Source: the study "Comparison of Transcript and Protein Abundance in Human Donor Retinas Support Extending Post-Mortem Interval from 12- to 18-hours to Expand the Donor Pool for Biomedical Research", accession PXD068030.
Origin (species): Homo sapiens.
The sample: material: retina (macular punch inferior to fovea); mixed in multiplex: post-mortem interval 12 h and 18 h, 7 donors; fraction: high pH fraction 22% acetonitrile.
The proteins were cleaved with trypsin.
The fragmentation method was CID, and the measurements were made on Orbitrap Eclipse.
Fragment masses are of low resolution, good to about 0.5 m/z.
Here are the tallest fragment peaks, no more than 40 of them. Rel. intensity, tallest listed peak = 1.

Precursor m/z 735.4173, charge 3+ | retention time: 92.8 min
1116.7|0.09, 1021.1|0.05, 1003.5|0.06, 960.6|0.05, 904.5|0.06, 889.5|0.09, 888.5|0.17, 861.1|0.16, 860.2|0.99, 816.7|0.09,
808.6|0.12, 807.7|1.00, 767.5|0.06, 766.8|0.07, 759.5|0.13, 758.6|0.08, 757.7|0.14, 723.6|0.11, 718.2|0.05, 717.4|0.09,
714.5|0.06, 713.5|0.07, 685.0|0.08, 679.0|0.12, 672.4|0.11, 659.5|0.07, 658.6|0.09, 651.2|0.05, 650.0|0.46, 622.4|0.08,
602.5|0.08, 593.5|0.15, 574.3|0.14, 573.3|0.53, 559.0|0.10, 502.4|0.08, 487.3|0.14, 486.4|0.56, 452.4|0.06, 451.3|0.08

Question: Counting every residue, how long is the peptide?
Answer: 17 residues long.

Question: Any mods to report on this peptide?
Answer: Yes; a TMTpro tag on the N-terminus.

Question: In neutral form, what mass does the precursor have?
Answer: 2203.230 Da, i.e. (m/z − 1.00728) × 3.

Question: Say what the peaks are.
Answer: 486.4 is y4, 573.3 is y5, 672.4 is y6, 759.5 is y7, 888.5 is y8, 904.5 is b5, 1003.5 is b6, 502.4 is b6 2+, 1116.7 is b7, 559.0 is b7 2+, 602.5 is b8 2+, 723.6 is b10 2+, 816.7 is b12 2+, 860.2 is b13 2+, 593.5 is b8-H2O 2+, 650.0 is b9-H2O 2+, 807.7 is b12-H2O 2+, 487.3 is y4 iso1, 574.3 is y5 iso1, 889.5 is y8 iso1

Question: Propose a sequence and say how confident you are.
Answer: (tmtpro)-LLEEDVISIESVSPTLR (confidence 0.99)